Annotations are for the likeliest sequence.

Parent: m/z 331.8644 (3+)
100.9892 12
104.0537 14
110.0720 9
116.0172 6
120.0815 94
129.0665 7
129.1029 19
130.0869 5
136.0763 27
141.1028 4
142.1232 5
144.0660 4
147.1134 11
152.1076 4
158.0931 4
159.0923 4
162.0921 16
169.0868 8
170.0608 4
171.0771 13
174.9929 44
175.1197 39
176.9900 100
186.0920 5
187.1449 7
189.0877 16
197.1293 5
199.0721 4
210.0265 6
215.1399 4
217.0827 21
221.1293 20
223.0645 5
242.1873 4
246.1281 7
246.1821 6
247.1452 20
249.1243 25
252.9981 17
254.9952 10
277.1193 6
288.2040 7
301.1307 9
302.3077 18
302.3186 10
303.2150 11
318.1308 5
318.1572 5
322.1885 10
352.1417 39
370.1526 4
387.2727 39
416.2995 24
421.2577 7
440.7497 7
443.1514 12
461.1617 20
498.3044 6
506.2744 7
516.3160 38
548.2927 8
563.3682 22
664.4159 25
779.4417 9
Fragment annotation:
ion	m/z
immonium F	120.0815
y1	175.1197
y5	664.4159
y3	416.2995
y4	563.3682
y2	303.2150
y6	779.4417
a2	187.1449
y7^2+	440.7497
internal-TDT	318.1308
b2-18	197.1293
b2	215.1399
y1-17	158.0931
Best candidate: LTDTFLKR [99%]
Theoretical neutral mass: 992.5655 Da | Matched intensity: 26% | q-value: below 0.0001 | Protein match: Trafficking protein particle complex subunit 13 (TRAPPC13, A7MB76) | Residues: 389-396 | Precursor neutral mass: 992.571 Da | Order taken from the database: none

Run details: Sample species: Bos taurus. Recorded for this sample: material: in vitro matured oocytes (pool of 200). Protease: trypsin. Mass spectrometer: Q Exactive.